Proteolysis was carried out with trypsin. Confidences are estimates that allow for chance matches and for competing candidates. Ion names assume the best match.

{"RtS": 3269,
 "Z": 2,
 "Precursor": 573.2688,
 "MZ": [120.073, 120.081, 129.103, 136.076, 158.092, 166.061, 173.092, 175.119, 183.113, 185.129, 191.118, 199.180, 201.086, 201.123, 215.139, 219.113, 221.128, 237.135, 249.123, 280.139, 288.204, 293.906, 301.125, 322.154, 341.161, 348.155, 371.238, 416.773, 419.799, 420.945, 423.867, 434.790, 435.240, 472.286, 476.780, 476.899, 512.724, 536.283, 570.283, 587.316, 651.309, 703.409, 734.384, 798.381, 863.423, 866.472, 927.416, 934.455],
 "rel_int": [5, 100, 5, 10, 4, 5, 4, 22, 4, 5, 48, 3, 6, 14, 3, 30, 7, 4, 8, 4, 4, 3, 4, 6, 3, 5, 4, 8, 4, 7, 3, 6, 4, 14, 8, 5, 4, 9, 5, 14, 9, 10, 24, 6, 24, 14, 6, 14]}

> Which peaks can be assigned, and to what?
y1	175.119
y2	322.154
y3	435.240
y4	536.283
y5	651.309
y6	798.381
y7	927.416
b2	219.113
b3	348.155
y1-NH3	158.092
y3-CH4SO	371.238
y4-CH4SO	472.286
y5-CH4SO	587.316
y6-CH4SO	734.384
y7-CH4SO	863.423
a2	191.118
int(AE-CO)	173.092
int(AE)	201.086
int(TI)	215.139
F immonium	120.081

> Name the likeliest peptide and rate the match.
* FAEFDTIM[+15.9949]R, 99%